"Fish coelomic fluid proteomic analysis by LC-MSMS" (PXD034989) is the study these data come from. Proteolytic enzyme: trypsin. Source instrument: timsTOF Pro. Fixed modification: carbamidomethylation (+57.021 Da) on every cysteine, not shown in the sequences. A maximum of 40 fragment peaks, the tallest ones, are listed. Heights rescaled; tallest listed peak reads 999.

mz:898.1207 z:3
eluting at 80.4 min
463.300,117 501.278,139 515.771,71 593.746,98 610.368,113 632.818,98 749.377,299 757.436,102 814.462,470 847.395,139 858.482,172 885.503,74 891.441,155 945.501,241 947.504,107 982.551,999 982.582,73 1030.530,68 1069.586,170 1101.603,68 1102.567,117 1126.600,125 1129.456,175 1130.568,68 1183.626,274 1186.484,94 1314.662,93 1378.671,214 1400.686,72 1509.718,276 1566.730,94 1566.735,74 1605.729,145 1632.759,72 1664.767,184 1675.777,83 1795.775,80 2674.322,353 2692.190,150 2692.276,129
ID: HVLIFFTDGAYNMGGSPAPTVEQIK
How sure: near certain
Runners-up: none close
Elemental formula: C123H186N30O36S; Monoisotopic mass: 2691.3367 Da; Mass error: +1.3 ppm; Backbone bonds with an ion: 13 of 24; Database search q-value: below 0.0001; From protein: C3/C5 convertase (LOC116064868, A0A8C9YEC5); Residues whose order the peaks leave open: H1-I4, D8-G9, A10-Y11, P19-K25
What each peak is:
b4+: 463.300
b9++: 515.771
b5+: 610.368
b11++: 632.818
b6+: 757.436
y7+: 814.462
b7+: 858.482
y8+: 885.503
y9+: 982.551
b9+: 1030.530
y10+: 1069.586
y11+: 1126.600
y12+: 1183.626
y13+: 1314.662
b12+: 1378.671
b13+: 1509.718
b14+: 1566.735
b15-H2O+: 1605.729